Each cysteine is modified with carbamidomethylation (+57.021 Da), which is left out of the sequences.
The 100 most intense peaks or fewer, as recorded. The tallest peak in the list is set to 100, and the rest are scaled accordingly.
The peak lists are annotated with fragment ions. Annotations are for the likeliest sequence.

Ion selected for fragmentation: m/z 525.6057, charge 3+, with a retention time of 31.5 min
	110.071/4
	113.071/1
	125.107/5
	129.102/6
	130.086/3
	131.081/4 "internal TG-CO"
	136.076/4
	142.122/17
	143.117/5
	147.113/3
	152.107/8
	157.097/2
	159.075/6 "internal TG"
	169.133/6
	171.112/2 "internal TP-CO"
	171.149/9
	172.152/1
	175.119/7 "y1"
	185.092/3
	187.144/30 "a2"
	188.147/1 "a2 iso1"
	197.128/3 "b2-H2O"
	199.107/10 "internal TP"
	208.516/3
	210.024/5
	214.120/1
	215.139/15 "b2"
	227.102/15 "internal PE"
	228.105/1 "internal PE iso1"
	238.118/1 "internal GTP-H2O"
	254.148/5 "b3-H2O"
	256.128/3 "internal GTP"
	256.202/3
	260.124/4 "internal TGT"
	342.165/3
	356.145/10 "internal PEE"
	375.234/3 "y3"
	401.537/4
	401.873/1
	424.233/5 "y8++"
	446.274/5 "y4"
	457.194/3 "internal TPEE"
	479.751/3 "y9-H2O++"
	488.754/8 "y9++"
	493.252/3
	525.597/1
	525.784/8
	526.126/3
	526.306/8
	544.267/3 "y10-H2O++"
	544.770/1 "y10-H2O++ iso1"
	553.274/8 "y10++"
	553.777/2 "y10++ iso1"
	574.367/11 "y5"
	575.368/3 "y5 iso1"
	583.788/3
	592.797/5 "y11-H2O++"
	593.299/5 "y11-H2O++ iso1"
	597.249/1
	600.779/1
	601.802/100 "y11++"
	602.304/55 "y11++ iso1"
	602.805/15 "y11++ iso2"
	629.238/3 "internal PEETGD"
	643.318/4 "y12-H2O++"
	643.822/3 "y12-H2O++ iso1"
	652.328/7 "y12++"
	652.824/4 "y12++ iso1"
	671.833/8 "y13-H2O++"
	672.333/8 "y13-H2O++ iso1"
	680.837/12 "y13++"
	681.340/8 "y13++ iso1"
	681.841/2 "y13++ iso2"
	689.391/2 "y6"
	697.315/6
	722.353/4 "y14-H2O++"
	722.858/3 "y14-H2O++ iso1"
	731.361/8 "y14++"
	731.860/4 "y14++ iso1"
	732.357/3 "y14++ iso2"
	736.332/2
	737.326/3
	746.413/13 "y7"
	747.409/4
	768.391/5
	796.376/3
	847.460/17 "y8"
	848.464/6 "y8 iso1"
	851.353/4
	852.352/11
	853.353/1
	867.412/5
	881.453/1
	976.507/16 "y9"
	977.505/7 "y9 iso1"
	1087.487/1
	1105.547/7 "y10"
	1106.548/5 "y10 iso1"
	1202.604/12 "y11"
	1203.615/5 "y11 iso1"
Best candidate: LTGTPEETGDKATVR
Certainty: 0.99
Also possible: n/a
Calculated mass: 1573.7948 Da
Explained intensity: 75%
Backbone bonds with an ion: 13 of 14
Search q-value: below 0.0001
Species: Amycolatopsis mediterranei
Measured neutral mass: 1573.795 Da

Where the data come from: Sample: Amycolatopsis mediterranei S699. Experimental condition: material: cells. Digest: trypsin. Note that the instrument was Q Exactive.